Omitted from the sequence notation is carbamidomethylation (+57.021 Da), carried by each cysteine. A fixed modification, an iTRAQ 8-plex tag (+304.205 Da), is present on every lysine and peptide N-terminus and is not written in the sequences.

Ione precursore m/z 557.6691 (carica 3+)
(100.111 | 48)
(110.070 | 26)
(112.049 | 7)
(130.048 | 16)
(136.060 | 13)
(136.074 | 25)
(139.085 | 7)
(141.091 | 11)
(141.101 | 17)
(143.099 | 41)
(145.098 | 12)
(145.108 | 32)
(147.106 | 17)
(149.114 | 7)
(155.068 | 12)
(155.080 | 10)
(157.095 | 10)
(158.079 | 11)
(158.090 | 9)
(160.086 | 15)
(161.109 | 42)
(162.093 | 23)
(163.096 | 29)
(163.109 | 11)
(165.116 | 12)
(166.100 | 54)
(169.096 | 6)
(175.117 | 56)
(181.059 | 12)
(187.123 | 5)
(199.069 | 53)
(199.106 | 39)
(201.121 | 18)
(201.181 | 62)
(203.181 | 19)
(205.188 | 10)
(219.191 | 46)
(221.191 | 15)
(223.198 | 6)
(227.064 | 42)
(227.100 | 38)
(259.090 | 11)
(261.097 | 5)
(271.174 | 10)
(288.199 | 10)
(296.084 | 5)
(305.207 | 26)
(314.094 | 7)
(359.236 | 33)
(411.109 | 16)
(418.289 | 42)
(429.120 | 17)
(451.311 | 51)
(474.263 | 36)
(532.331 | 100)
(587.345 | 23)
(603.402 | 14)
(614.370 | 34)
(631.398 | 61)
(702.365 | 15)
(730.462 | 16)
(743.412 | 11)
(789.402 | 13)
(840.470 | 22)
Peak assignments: 136.07 [imm. Y]; 305.21 [cleaved tag]; 418.29 [b1]; 451.31 [y1]; 532.33 [b2]; 603.40 [a3]; 614.37 [y2]; 631.40 [b3]; 730.46 [b4]; 743.41 [y3]; 840.47 [y4]
Sequences that fit:
1. INVVTPEYK - very strong, 99%
Modified residues: only the fixed ones
Calculated mass: 1669.9864 Da
Share of listed intensity explained: 26%
Bonds covered: 8 of 8
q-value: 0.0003
Observed mass: 1669.985 Da

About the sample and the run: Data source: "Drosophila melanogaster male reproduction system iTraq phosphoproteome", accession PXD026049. Species of origin: Drosophila melanogaster. The study asks how Wolbachia (wMel) infection changes the phosphoproteome of the male reproductive system of Drosophila melanogaster, in relation to spermatogenesis. Male reproductive systems from Wolbachia-infected flies and uninfected (Wolbachia-free) flies were compared in three biological replicates each using iTRAQ labelling and phosphopeptide enrichment. Experimental condition: material: male reproductive system (testis, accessory gland, ejaculatory duct, ejaculatory bulb); extract: TiO2 phosphopeptide enrichment; mixed conditions: Wolbachia wMel-infected and uninfected males, 3 replicates each. Protease for the digest: trypsin. Instrument and fragmentation method: Q Exactive HF, HCD.